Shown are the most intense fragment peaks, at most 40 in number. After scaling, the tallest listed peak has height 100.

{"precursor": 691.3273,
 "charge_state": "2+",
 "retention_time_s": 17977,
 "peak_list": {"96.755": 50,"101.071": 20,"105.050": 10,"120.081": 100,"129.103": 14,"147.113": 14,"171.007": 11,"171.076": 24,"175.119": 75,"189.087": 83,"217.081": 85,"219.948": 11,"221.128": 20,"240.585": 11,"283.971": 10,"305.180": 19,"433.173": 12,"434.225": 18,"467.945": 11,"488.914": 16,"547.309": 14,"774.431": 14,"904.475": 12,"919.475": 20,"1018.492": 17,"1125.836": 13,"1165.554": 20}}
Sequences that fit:
1. SEFDEVQIESAK	0.99
Mass error: -0.6 ppm
Intensity explained: 58%
Protein match: Presequence protease, mitochondrial (TRIADDRAFT_21141, B3RNZ1)
Protein positions: 900-911
Residues the ladder does not order: S1-E2, D4-E5, V6-Q7, S10-A11
Peak annotations:
| m/z | ion |
|---|---|
| 101.071 | Q immonium |
| 120.081 | F immonium |
| 129.103 | y1-H2O |
| 147.113 | y1 |
| 189.087 | a2 |
| 217.081 | b2 |
| 305.180 | y3 |
| 434.225 | y4 |
| 547.309 | y5 |
| 774.431 | y7 |
| 1018.492 | y9 |
| 1165.554 | y10 |

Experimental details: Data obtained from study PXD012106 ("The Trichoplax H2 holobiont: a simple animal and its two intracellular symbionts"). Taxonomy: Trichoplax sp. H2. Sample conditions: material: whole animals. The proteins were cleaved with trypsin. Acquisition details: instrument Q Exactive, fragmentation HCD.